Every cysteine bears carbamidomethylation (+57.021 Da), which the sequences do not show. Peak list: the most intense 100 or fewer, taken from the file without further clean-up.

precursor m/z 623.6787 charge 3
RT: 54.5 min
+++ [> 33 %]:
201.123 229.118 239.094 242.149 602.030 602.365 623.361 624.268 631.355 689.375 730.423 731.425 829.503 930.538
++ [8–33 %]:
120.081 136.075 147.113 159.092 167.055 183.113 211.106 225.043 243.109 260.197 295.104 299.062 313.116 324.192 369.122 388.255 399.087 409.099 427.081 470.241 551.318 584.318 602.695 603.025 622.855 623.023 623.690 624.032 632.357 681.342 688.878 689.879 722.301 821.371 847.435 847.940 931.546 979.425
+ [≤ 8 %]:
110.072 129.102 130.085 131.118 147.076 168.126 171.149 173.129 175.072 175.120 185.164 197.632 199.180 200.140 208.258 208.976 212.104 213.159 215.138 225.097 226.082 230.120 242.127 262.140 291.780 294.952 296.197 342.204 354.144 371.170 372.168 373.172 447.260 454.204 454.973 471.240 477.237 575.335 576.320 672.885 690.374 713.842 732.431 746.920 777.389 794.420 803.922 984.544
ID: EVIQVNQQTVVGWQLK
Confidence in the match: 99%
Mods: none | Explained intensity: 34% | Cleavages seen: 8 of 15 | Measured neutral mass: 1868.014 Da | Order not fixed by the main ion series: E1-V2, Q4-Q8, T9-V10, G12-W13
Marked peaks: y1-H2O = 129.10; y1-NH3 = 130.09; y1 = 147.11; immonium W = 159.09; a2 = 201.12; b2-H2O = 211.11; b2 = 229.12; b2 M+1 = 230.12; y2 = 260.20; b3-H2O = 324.19; b3 = 342.20; int. NQQ = 371.17; int. GWQ = 372.17; y3 = 388.26; b5-H2O = 551.32; y5 = 631.36; y5 M+1 = 632.36; y6 = 730.42; y6 M+1 = 731.43; y6 M+2 = 732.43; y8 = 930.54; y8 M+1 = 931.55

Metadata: Source species: Homo sapiens. Fragmentation technique: HCD.